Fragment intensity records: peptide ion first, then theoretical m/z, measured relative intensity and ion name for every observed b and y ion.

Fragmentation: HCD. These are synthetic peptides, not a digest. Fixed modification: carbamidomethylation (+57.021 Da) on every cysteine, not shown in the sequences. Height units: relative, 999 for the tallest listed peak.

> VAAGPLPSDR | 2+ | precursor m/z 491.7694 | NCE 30
m/z 171.113 h 629 assignment b2
m/z 175.119 h 120 assignment y1
m/z 242.150 h 120 assignment b3
m/z 299.171 h 90 assignment b4
m/z 342.687 h 330 assignment y6 2+
m/z 371.198 h 170 assignment y7 2+
m/z 377.178 h 10 assignment y3
m/z 406.717 h 40 assignment y8 2+
m/z 442.235 h 30 assignment y9 2+
m/z 474.231 h 999 assignment y4
m/z 509.308 h 20 assignment b6
m/z 587.315 h 100 assignment y5
m/z 684.367 h 699 assignment y6
m/z 741.389 h 649 assignment y7
m/z 812.426 h 839 assignment y8
m/z 883.463 h 220 assignment y9

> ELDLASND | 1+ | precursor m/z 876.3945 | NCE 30
m/z 243.134 h 100 assignment b2
m/z 248.088 h 210 assignment y2
m/z 335.120 h 150 assignment y3
m/z 358.161 h 999 assignment b3
m/z 406.157 h 100 assignment y4
m/z 471.245 h 230 assignment b4
m/z 519.241 h 40 assignment y5
m/z 542.282 h 180 assignment b5
m/z 629.314 h 40 assignment b6

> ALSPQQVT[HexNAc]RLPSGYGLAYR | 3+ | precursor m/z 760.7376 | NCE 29
m/z 175.119 h 80 assignment y1
m/z 185.128 h 549 assignment b2
m/z 272.160 h 300 assignment b3
m/z 409.219 h 20 assignment y3
m/z 492.251 h 110 assignment y9 2+
m/z 497.272 h 10 assignment b5
m/z 522.303 h 10 assignment y4
m/z 579.325 h 70 assignment y5
m/z 625.330 h 30 assignment b6
m/z 626.844 h 70 assignment y11 2+
m/z 724.399 h 20 assignment b7
m/z 742.388 h 20 assignment y6
m/z 778.907 h 190 assignment y12 2+
m/z 799.410 h 60 assignment y7
m/z 828.441 h 190 assignment y13 2+
m/z 886.442 h 80 assignment y8
m/z 892.471 h 250 assignment y14 2+
m/z 956.500 h 120 assignment y15 2+
m/z 983.495 h 330 assignment y9
m/z 1005.026 h 999 assignment y16 2+
m/z 1048.542 h 629 assignment y17 2+
m/z 1096.579 h 50 assignment y10

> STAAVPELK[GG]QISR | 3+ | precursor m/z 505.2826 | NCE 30
m/z 175.119 h 30 assignment y1
m/z 189.087 h 120 assignment b2
m/z 260.124 h 40 assignment b3
m/z 262.151 h 50 assignment y2
m/z 331.161 h 60 assignment b4
m/z 375.235 h 50 assignment y3
m/z 429.761 h 30 assignment y6 2+
m/z 430.230 h 20 assignment b5
m/z 503.294 h 100 assignment y4
m/z 542.809 h 999 assignment y8 2+
m/z 592.343 h 100 assignment y9 2+
m/z 663.380 h 10 assignment y11 2+
m/z 745.432 h 80 assignment y5
m/z 858.516 h 80 assignment y6
m/z 987.558 h 50 assignment y7
m/z 1084.611 h 250 assignment y8

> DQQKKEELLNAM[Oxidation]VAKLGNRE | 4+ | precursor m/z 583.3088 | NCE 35
m/z 148.060 h 908 assignment y1
m/z 244.093 h 605 assignment b2
m/z 294.659 h 61 assignment y5 2+
m/z 304.162 h 61 assignment y2
m/z 358.706 h 212 assignment y6 2+
m/z 372.151 h 91 assignment b3
m/z 379.196 h 121 assignment b6 2+
m/z 394.225 h 151 assignment y7 2+
m/z 418.204 h 61 assignment y3
m/z 433.230 h 30 assignment b11 3+
m/z 443.717 h 121 assignment b7 2+
m/z 444.575 h 30 assignment y12 3+
m/z 475.226 h 787 assignment y4
m/z 482.242 h 91 assignment b12 3+
m/z 500.259 h 272 assignment b8 2+
m/z 517.277 h 242 assignment y9 2+
m/z 552.795 h 454 assignment y10 2+
m/z 556.801 h 182 assignment b9 2+
m/z 588.310 h 939 assignment y5
m/z 609.817 h 999 assignment y11 2+
m/z 610.996 h 91 assignment y16 3+
m/z 613.822 h 182 assignment b10 2+
m/z 619.336 h 61 assignment b16 3+
m/z 649.341 h 272 assignment b11 2+
m/z 653.695 h 151 assignment y17 3+
m/z 666.359 h 666 assignment y12 2+
m/z 696.381 h 182 assignment y18 3+
m/z 716.405 h 484 assignment y6
m/z 722.901 h 272 assignment y13 2+
m/z 728.392 h 61 assignment b19 3+
m/z 757.384 h 91 assignment b6
m/z 772.393 h 61 assignment b13 2+
m/z 787.442 h 394 assignment y7
m/z 851.943 h 61 assignment y15 2+
m/z 999.511 h 61 assignment b8

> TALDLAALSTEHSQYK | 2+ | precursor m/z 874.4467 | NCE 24
m/z 147.113 h 70 assignment y1
m/z 173.092 h 160 assignment b2
m/z 286.176 h 80 assignment b3
m/z 310.176 h 150 assignment y2
m/z 401.203 h 440 assignment b4
m/z 438.235 h 70 assignment y3
m/z 514.287 h 230 assignment b5
m/z 525.267 h 300 assignment y4
m/z 582.288 h 20 assignment y10 2+
m/z 585.324 h 320 assignment b6
m/z 617.807 h 40 assignment y11 2+
m/z 656.361 h 390 assignment b7
m/z 662.326 h 200 assignment y5
m/z 674.349 h 230 assignment y12 2+
m/z 719.862 h 10 assignment b14 2+
m/z 731.862 h 230 assignment y13 2+
m/z 769.445 h 250 assignment b8
m/z 788.404 h 370 assignment y14 2+
m/z 791.368 h 130 assignment y6
m/z 801.394 h 20 assignment b15 2+
m/z 823.923 h 70 assignment y15 2+
m/z 892.416 h 330 assignment y7
m/z 979.448 h 999 assignment y8
m/z 1086.568 h 20 assignment b11
m/z 1092.532 h 639 assignment y9
m/z 1163.569 h 769 assignment y10
m/z 1223.627 h 110 assignment b12
m/z 1234.606 h 679 assignment y11
m/z 1310.659 h 40 assignment b13
m/z 1347.690 h 130 assignment y12
m/z 1438.717 h 80 assignment b14
m/z 1462.717 h 120 assignment y13
m/z 1575.801 h 20 assignment y14
m/z 1601.781 h 80 assignment b15

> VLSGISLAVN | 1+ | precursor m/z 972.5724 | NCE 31
m/z 133.061 h 243 assignment y1
m/z 213.160 h 410 assignment b2
m/z 232.129 h 371 assignment y2
m/z 300.192 h 282 assignment b3
m/z 303.166 h 141 assignment y3
m/z 357.213 h 999 assignment b4
m/z 470.297 h 602 assignment b5
m/z 503.282 h 77 assignment y5
m/z 557.329 h 602 assignment b6
m/z 670.413 h 307 assignment b7
m/z 741.451 h 512 assignment b8
m/z 840.519 h 51 assignment b9

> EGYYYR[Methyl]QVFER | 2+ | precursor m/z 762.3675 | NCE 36
m/z 175.119 h 999 assignment y1
m/z 187.071 h 240 assignment b2
m/z 304.162 h 80 assignment y2
m/z 350.135 h 410 assignment b3
m/z 424.741 h 30 assignment y6 2+
m/z 451.230 h 210 assignment y3
m/z 506.272 h 70 assignment y7 2+
m/z 513.198 h 80 assignment b4
m/z 550.298 h 250 assignment y4
m/z 587.804 h 20 assignment y8 2+
m/z 669.336 h 30 assignment y9 2+
m/z 678.357 h 559 assignment y5
m/z 697.846 h 599 assignment y10 2+
m/z 846.378 h 90 assignment b6
m/z 974.437 h 130 assignment b7
m/z 1073.505 h 170 assignment b8
m/z 1220.573 h 150 assignment b9
m/z 1349.616 h 260 assignment b10

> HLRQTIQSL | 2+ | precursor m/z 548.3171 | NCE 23
m/z 110.071 h 70 assignment Imm-H
m/z 132.102 h 40 assignment y1
m/z 219.134 h 160 assignment y2
m/z 251.150 h 110 assignment b2
m/z 347.193 h 120 assignment y3
m/z 375.224 h 70 assignment b6 2+
m/z 407.251 h 20 assignment b3
m/z 439.254 h 999 assignment b7 2+
m/z 460.277 h 30 assignment y4
m/z 482.770 h 589 assignment b8 2+
m/z 535.310 h 10 assignment b4
m/z 636.358 h 40 assignment b5
m/z 749.442 h 280 assignment b6
m/z 845.484 h 160 assignment y7
m/z 877.500 h 160 assignment b7
m/z 958.568 h 80 assignment y8
m/z 964.532 h 20 assignment b8

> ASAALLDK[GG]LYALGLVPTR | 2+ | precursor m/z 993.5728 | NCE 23
m/z 175.119 h 40 assignment y1
m/z 301.151 h 50 assignment b4
m/z 373.219 h 999 assignment y3
m/z 414.235 h 120 assignment b5
m/z 472.288 h 240 assignment y4
m/z 527.319 h 90 assignment b6
m/z 585.372 h 50 assignment y5
m/z 642.393 h 360 assignment y6
m/z 730.417 h 20 assignment y12 2+
m/z 755.477 h 200 assignment y7
m/z 786.959 h 80 assignment y13 2+
m/z 826.515 h 270 assignment y8
m/z 843.501 h 80 assignment y14 2+
m/z 879.020 h 60 assignment y15 2+
m/z 884.484 h 100 assignment b8
m/z 914.538 h 50 assignment y16 2+
m/z 989.578 h 360 assignment y9
m/z 997.568 h 210 assignment b9
m/z 1102.662 h 180 assignment y10
m/z 1160.631 h 180 assignment b10
m/z 1231.668 h 140 assignment b11
m/z 1344.752 h 380 assignment b12
m/z 1401.774 h 30 assignment b13
m/z 1459.827 h 170 assignment y12
m/z 1514.858 h 160 assignment b14
m/z 1572.911 h 110 assignment y13
m/z 1613.926 h 500 assignment b15

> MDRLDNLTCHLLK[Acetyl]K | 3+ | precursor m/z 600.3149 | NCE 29
m/z 147.113 h 529 assignment y1
m/z 317.218 h 579 assignment y2
m/z 340.726 h 490 assignment y5 2+
m/z 373.169 h 120 assignment b6 2+
m/z 403.176 h 50 assignment b3
m/z 420.742 h 360 assignment y6 2+
m/z 429.711 h 170 assignment b7 2+
m/z 430.302 h 639 assignment y3
m/z 471.266 h 300 assignment y7 2+
m/z 480.234 h 230 assignment b8 2+
m/z 527.807 h 80 assignment y8 2+
m/z 543.386 h 669 assignment y4
m/z 584.829 h 330 assignment y9 2+
m/z 628.779 h 869 assignment b10 2+
m/z 631.287 h 519 assignment b5
m/z 680.445 h 739 assignment y5
m/z 685.321 h 729 assignment b11 2+
m/z 741.863 h 639 assignment b12 2+
m/z 745.330 h 999 assignment b6
m/z 826.916 h 480 assignment b13 2+
m/z 840.476 h 759 assignment y6
m/z 858.414 h 579 assignment b7
m/z 941.524 h 629 assignment y7
m/z 959.461 h 350 assignment b8
m/z 1119.492 h 430 assignment b9
m/z 1256.551 h 40 assignment b10

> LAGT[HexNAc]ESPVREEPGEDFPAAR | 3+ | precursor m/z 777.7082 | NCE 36
m/z 175.119 h 180 assignment y1
m/z 185.128 h 130 assignment b2
m/z 242.150 h 20 assignment b3
m/z 246.156 h 20 assignment y2
m/z 414.246 h 150 assignment y4
m/z 480.233 h 40 assignment y9 2+
m/z 561.314 h 999 assignment y5
m/z 676.341 h 100 assignment y6
m/z 785.386 h 190 assignment y14 2+
m/z 828.902 h 350 assignment y15 2+
m/z 862.405 h 20 assignment y8
m/z 893.424 h 160 assignment y16 2+
m/z 959.458 h 310 assignment y9
m/z 1007.966 h 160 assignment b17 2+
m/z 1043.484 h 40 assignment b18 2+
m/z 1073.998 h 20 assignment y18 2+
m/z 1088.501 h 60 assignment y10
m/z 1217.543 h 50 assignment y11

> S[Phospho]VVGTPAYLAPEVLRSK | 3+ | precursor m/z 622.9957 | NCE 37
m/z 147.113 h 20 assignment y1
m/z 267.074 h 60 assignment b2
m/z 366.142 h 30 assignment b3
m/z 390.246 h 20 assignment y3
m/z 414.751 h 230 assignment y7 2+
m/z 450.269 h 40 assignment y8 2+
m/z 503.330 h 60 assignment y4
m/z 588.343 h 30 assignment y10 2+
m/z 602.398 h 120 assignment y5
m/z 623.861 h 20 assignment y11 2+
m/z 672.388 h 200 assignment y12 2+
m/z 722.912 h 20 assignment y13 2+
m/z 731.441 h 100 assignment y6
m/z 751.422 h 30 assignment y14 2+
m/z 800.956 h 10 assignment y15 2+
m/z 828.494 h 999 assignment y7
m/z 899.531 h 470 assignment y8
m/z 1012.615 h 290 assignment y9
m/z 1175.678 h 180 assignment y10
m/z 1246.715 h 70 assignment y11
m/z 1343.768 h 50 assignment y12